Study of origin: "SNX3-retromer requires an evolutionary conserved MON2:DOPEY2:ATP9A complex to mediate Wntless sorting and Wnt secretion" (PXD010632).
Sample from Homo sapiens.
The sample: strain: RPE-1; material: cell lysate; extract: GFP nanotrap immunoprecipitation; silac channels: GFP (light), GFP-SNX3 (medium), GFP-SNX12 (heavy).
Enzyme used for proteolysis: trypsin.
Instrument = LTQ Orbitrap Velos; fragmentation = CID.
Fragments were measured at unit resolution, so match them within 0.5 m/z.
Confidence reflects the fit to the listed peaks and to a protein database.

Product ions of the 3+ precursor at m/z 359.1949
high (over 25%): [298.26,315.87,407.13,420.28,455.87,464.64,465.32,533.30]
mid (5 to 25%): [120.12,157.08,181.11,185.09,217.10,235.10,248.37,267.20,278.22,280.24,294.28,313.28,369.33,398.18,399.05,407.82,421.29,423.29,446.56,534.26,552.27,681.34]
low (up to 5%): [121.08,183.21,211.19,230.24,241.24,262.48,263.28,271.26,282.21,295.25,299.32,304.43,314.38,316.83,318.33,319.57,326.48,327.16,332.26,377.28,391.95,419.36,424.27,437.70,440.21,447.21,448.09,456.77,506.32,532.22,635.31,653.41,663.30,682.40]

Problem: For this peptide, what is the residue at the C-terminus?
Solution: R, arginine.

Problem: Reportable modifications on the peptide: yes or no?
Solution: The answer is yes: a SILAC label on K3 and a heavy SILAC label on R8.

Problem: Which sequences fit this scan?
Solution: {"FDK[Label:2H(4)]EEEIR[Label:13C(6)]": 0.99}

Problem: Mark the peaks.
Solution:
m/z 464.64: y7++
m/z 455.87: y7-H2O++
m/z 407.13: y6++
m/z 120.12: imm. F
m/z 294.28: y2
m/z 181.11: y1
m/z 423.29: y3
m/z 681.34: y5
m/z 235.10: a2
m/z 552.27: y4
m/z 682.40: y5 13C
m/z 424.27: y3 13C
m/z 653.41: b5

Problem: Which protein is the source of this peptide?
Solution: Stalled ribosome sensor GCN1 (GCN1, Q92616), residues 1135 to 1142.

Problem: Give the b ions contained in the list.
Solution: b5.